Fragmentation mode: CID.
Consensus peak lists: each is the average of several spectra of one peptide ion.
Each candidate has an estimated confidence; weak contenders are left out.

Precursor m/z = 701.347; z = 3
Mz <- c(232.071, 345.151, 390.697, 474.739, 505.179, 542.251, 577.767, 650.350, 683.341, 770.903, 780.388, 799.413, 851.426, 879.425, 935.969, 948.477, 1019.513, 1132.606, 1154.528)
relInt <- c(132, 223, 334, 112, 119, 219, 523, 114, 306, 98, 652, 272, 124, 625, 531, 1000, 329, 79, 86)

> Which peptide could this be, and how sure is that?
C(cam)AIC(cam)GAVTHIAPAPPAEPNR
Confidence: 99%

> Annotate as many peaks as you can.
683.341 y6; 780.388 y7; 390.697 y7++; 851.426 y8; 948.477 y9; 474.739 y9++; 1019.513 y10; 1132.606 y11; 770.903 y15++; 799.413 y16++; 879.425 y17++; 935.969 y18++; 232.071 b2; 345.151 b3; 505.179 b4; 542.251 b10++; 1154.528 b11; 577.767 b11++

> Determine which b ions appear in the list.
b2, b3, b4, b10 and b11.